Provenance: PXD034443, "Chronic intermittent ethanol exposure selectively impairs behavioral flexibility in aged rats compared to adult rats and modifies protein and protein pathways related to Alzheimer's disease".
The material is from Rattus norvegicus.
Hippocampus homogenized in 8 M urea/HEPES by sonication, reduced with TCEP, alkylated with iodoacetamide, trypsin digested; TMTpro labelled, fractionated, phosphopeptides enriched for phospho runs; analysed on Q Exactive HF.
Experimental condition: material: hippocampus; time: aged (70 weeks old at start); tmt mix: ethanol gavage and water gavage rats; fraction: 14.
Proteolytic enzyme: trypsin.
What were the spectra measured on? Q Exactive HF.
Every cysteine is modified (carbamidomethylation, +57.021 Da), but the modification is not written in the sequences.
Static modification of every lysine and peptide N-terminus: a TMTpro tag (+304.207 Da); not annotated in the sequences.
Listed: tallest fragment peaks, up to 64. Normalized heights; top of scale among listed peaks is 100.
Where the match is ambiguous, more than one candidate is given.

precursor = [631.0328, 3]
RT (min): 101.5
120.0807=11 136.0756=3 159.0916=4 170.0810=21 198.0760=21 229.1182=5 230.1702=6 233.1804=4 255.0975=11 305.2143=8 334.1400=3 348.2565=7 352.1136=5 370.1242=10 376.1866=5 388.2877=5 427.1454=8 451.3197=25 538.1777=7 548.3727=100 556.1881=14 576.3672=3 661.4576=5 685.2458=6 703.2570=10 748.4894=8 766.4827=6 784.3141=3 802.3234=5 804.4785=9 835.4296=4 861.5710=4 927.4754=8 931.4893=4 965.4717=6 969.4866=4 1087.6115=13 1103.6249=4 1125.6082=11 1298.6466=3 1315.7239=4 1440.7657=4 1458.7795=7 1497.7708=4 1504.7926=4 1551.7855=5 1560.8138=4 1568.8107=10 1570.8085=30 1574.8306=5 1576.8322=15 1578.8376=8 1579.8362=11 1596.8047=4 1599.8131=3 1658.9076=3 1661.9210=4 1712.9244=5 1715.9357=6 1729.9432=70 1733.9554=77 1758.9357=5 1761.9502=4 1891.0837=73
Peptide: unidentified
Measured neutral mass: 1890.077 Da